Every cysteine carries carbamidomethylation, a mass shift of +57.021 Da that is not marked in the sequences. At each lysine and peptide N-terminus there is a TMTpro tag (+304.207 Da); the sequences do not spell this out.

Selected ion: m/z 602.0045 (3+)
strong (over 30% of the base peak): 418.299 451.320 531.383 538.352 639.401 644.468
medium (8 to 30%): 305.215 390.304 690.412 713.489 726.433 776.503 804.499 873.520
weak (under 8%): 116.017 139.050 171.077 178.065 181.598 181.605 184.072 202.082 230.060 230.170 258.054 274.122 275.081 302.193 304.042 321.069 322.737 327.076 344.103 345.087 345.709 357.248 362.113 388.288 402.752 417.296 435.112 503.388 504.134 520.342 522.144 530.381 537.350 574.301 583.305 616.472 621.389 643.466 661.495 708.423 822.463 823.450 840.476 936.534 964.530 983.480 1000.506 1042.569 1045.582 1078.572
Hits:
- LILCCNSTSK	99%
PTMs: only the fixed ones | Protein's organism: Mus musculus
Ions assigned: 451.320 y1+ | 538.352 y2+ | 639.401 y3+ | 726.433 y4+ | 840.476 y5+ | 1000.506 y6+ | 418.299 b1+ | 531.383 b2+ | 644.468 b3+ | 804.499 b4+ | 964.530 b5+ | 1078.572 b6+ | 520.342 y2-H2O+ | 621.389 y3-H2O+ | 708.423 y4-H2O+ | 822.463 y5-H2O+ | 823.450 y5-NH3+ | 983.480 y6-NH3+ | 390.304 a1+ | 503.388 a2+ | 616.472 a3+ | 776.503 a4+ | 936.534 a5+ | 184.072 internal NS-H2O | 202.082 internal NS | 274.122 internal LC | 275.081 internal CN | 321.069 internal CC | 344.103 internal CNS-H2O | 362.113 internal CNS | 435.112 internal CCN | 522.144 internal CCNS | 305.215 cleaved tag

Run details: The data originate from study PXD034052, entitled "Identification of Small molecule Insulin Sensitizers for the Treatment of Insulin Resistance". Sample from Mus musculus. The sample: multiplex: pooled TMTpro-16plex channels of mixed experimental conditions. The protein sample was treated with trypsin for digestion. Acquisition: HCD on Orbitrap Eclipse.